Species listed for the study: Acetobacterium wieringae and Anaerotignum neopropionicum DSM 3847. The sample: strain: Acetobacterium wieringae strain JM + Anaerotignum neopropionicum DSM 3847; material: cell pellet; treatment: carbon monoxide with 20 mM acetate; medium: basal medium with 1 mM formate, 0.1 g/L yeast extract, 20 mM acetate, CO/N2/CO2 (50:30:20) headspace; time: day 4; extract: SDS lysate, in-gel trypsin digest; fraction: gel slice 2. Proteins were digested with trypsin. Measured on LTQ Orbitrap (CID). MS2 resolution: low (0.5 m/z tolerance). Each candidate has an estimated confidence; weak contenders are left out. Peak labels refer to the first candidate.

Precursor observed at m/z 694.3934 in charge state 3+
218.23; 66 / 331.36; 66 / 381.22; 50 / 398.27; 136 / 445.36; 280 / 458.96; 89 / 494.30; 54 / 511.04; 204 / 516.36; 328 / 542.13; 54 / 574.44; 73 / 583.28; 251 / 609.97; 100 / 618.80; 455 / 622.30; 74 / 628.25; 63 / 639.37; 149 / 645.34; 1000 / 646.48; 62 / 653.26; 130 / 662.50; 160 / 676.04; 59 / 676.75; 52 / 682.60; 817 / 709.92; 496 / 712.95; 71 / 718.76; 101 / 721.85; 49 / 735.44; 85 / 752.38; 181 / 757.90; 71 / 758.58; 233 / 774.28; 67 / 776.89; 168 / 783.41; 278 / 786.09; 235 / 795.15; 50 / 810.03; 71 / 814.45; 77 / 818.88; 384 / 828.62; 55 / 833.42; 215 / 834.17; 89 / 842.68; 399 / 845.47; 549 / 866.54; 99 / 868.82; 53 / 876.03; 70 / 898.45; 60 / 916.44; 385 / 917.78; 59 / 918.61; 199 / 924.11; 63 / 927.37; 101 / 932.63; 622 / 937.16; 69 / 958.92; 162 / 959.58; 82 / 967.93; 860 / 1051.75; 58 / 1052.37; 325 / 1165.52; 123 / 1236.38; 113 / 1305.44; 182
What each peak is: 218.23 [y2]; 331.36 [y3]; 381.22 [b4-NH3]; 398.27 [b4]; 445.36 [y4]; 458.96 [y9^2+]; 494.30 [b5-NH3]; 516.36 [y5]; 574.44 [b12-H2O^2+]; 583.28 [b12^2+]; 609.97 [b13-H2O^2+]; 618.80 [b13^2+]; 622.30 [b7-NH3]; 628.25 [y6-NH3]; 639.37 [b7]; 645.34 [y6]; 646.48 [y6 isotope]; 653.26 [b14-H2O^2+]; 662.50 [b14^2+]; 709.92 [b15-H2O^2+]; 712.95 [y14-H2O^2+]; 718.76 [b15^2+]; 721.85 [y14^2+]; 735.44 [b8-NH3]; 752.38 [b8]; 758.58 [y7]; 776.89 [y16-H2O^2+]; 783.41 [b16^2+]; 786.09 [y16^2+]; 810.03 [b17-H2O^2+]; 818.88 [b17^2+]; 833.42 [y17-H2O^2+]; 842.68 [y17^2+]; 845.47 [y8]; 866.54 [b9]; 876.03 [b18^2+]; 898.45 [y9-H2O]; 916.44 [y9]; 918.61 [y19-H2O^2+]; 927.37 [y19^2+]; 932.63 [b19^2+]; 958.92 [b20-H2O^2+]; 967.93 [b20^2+]; 1052.37 [b11]; 1165.52 [b12]
Top hit: INGIIGAINADIASIEANIAK (0.99)
PTMs: none
Calculated monoisotopic mass: 2080.1528 Da
Explained intensity: 82%
Bond coverage: 16 of 20
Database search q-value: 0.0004
Protein match: Peptidoglycan DD-metalloendopeptidase family protein (FXB42_08485, A0A5D0WNI5)
Protein's organism: Acetobacterium wieringae
Order not shown by the fragments: I1-N2, G3-I4, G6-A7, A10-D11